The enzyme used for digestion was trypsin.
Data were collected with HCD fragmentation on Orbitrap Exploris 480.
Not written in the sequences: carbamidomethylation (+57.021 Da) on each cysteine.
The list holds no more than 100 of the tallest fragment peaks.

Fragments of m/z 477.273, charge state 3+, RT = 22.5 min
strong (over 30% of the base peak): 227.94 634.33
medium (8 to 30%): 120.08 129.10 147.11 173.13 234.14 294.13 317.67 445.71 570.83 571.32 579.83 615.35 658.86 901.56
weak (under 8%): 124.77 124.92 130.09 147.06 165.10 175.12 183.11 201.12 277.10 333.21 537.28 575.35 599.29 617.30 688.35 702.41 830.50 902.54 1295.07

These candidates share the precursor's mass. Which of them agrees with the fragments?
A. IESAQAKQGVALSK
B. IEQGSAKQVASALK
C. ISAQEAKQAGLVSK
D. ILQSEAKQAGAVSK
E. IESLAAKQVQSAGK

The answer is ISAQEAKQAGLVSK, option C. Per candidate, the matched b and y ions number 6 for A, 2 for B, 10 for C, 5 for D and 2 for E.

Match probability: 99%
Ion assignments: 129.10 is y(1)-18 | 130.09 is y(1)-17 | 147.11 is y(1) | 173.13 is a(2) | 183.11 is b(2)-18 | 201.12 is b(2) | 234.14 is y(2) | 333.21 is y(3) | 570.83 is y(11)-18(2+) | 571.32 is y(11)-17(2+) | 579.83 is y(11)(2+) | 615.35 is y(12)(2+) | 658.86 is y(13)(2+) | 702.41 is y(7) | 830.50 is y(8) | 901.56 is y(9)